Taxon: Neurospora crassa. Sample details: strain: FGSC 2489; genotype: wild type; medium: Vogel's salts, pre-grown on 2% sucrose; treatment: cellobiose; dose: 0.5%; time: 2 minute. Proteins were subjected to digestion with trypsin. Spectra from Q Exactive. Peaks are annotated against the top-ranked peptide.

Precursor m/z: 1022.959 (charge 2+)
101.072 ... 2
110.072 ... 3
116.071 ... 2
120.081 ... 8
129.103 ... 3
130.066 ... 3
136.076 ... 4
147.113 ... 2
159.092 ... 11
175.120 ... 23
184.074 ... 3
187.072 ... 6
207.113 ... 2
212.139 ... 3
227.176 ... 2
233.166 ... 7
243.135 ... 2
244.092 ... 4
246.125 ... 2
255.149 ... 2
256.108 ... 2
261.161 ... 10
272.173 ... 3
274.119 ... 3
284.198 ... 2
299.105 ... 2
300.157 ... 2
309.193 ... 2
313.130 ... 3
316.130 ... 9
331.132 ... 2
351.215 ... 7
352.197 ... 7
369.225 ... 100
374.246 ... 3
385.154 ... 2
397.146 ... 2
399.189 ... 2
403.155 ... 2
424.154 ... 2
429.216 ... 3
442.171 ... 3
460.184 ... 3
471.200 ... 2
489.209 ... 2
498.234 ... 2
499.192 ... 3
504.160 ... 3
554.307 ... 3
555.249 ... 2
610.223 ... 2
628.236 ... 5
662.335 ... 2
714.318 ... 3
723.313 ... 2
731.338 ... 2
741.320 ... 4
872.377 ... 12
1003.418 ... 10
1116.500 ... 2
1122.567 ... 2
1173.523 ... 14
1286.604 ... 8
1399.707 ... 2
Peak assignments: 175.120 is y1 +R, 272.173 is y2 +P, 369.225 is y3 +P, 872.377 is y7, 1003.418 is y8 +M, 1116.500 is y9 +I, 1173.523 is y10 +G, 1286.604 is y11 +L, 1399.707 is y12 +I, 187.072 is b2 +GE, 244.092 is b3 +G, 255.149 is y2-NH3, 351.215 is y3-H2O, 352.197 is y3-NH3, 499.192 is b5-H2O, 628.236 is b6-H2O, 741.320 is b7-H2O, 227.176 is internal IL, 243.135 is internal EI, 246.125 is internal SW-CO, 256.108 is internal SW-H2O, 274.119 is internal SW, 284.198 is internal ILG, 316.130 is internal WE, 429.216 is internal WEI, 460.184 is internal EGSW, 504.160 is internal PC(cam)MD, 159.092 is imm. W
Best match: GEGSWEILGIMPC(cam)MDPPR
Posterior probability: 0.90
PTMs: carbamidomethylation on C13
Theoretical neutral mass: 2043.9216 Da
Explained intensity: 72%
Bond coverage: 11 of 17
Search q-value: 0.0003
From protein: Plasma membrane ATPase (pma-1, P07038)
Taxon: Neurospora crassa
Measured neutral mass: 2043.903 Da
Order not fixed by the main ion series: G1-E2, S4-E6, P12-D15